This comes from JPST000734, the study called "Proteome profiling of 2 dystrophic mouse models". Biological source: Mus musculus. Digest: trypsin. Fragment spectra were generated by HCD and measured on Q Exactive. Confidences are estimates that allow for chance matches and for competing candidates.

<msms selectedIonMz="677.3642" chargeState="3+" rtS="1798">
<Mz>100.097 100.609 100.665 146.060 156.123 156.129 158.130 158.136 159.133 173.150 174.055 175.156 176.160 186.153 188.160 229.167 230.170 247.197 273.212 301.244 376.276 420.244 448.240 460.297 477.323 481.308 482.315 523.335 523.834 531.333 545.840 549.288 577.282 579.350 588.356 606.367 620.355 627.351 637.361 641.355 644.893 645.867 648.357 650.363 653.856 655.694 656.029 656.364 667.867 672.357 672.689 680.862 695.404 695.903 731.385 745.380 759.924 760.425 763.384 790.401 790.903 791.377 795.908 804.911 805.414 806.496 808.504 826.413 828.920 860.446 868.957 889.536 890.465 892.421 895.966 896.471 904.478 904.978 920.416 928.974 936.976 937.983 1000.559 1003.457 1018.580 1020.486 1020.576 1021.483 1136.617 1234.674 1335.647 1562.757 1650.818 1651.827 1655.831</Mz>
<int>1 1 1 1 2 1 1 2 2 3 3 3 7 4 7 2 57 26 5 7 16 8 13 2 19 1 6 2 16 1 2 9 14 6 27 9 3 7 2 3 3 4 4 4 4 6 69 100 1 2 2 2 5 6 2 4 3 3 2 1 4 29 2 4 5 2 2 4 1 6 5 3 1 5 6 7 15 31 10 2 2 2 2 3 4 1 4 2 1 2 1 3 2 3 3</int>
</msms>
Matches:
  (+229.16)-W(+31.99)EVDEM(+15.99)K(+229.16)ETK(+229.16) - 90%
Modified residues: a TMT 6/10/11-plex tag on the N-terminus, dioxidation on W1, oxidation on M6, a TMT 6/10/11-plex tag on K7 and a TMT 6/10/11-plex tag on K10; Elemental formula: C80[13C]12H147N16[15N]3O29S; Intensity explained: 57%; Bond coverage: 8 of 9; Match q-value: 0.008; Species: Mus musculus; Order not fixed by the main ion series: V3-D4
Labelled peaks:
| m/z | ion |
|---|---|
| 230.170 | intact tag |
| 376.276 | y(1) |
| 420.244 | a(1) |
| 448.240 | b(1) |
| 460.297 | y(2)-NH3 |
| 477.323 | y(2) |
| 482.315 | y(4)++ |
| 549.288 | a(2) |
| 577.282 | b(2) |
| 588.356 | y(3)-H2O |
| 606.367 | y(3) |
| 620.355 | y(6)++ |
| 648.357 | a(3) |
| 656.029 | p-CH4SO+++ |
| 656.364 | p-CH4SO+++ 13C |
| 763.384 | a(4) |
| 791.377 | b(4) |
| 892.421 | a(5) |
| 920.416 | b(5) |
| 1003.457 | b(6)-CH4SO |